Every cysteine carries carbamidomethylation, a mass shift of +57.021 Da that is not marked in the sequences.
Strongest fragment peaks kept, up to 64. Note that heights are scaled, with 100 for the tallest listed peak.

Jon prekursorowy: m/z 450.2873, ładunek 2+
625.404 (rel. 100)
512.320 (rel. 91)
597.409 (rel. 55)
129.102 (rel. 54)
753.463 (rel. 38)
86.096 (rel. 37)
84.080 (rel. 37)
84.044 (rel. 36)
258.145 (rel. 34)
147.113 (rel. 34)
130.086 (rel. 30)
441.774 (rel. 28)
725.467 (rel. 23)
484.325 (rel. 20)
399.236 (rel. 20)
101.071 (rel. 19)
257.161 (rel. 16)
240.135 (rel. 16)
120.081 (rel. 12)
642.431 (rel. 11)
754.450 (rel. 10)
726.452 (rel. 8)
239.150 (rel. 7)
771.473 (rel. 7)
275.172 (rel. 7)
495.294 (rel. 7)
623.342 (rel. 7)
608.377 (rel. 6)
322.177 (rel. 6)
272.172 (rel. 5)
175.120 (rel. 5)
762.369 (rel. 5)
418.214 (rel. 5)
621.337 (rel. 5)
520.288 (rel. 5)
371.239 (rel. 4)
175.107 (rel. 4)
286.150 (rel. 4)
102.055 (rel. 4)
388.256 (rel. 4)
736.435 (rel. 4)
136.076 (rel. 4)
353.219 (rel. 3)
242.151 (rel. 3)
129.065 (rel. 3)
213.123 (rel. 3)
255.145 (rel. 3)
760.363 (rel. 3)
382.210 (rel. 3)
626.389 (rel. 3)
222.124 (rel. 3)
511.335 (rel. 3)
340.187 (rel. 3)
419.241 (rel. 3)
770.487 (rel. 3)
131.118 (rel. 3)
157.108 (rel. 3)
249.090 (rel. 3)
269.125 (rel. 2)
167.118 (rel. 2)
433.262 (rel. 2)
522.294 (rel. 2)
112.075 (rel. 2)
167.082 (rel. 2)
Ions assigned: {"b5": 625.404, "b4": 512.320, "a5": 597.409, "y1-H2O": 129.102, "b6": 753.463, "immonium L/I": 86.096, "immonium K-NH3": 84.080, "immonium E-H2O": 84.044, "y2-NH3": 258.145, "y1": 147.113, "y1-NH3": 130.086, "parent-NH3 2+": 441.774, "a6": 725.467, "a4": 484.325, "b3": 399.236, "immonium Q": 101.071, "y2-H2O": 257.161, "y2": 275.172, "b4-NH3": 495.294, "b5-NH3": 608.377, "a3": 371.239, "b2": 286.150, "immonium E": 102.055, "y3": 388.256, "b6-NH3": 736.435, "internal LQ": 242.151, "b3-NH3": 382.210, "b2-NH3": 269.125}
Possible identities:
1. RELLLQK | 99%
Calculated mass: 898.5600 Da
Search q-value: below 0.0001
Neutral mass: 898.560 Da
Residues whose order the peaks leave open: R1-E2

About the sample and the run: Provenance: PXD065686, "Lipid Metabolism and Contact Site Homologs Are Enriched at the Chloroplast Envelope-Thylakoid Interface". Species of origin: Lathyrus oleraceus. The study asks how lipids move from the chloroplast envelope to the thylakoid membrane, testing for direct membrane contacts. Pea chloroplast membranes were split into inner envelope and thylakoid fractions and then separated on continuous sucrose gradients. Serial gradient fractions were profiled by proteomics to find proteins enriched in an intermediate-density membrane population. The proteins underwent trypsin digestion. Instrument | Orbitrap Eclipse.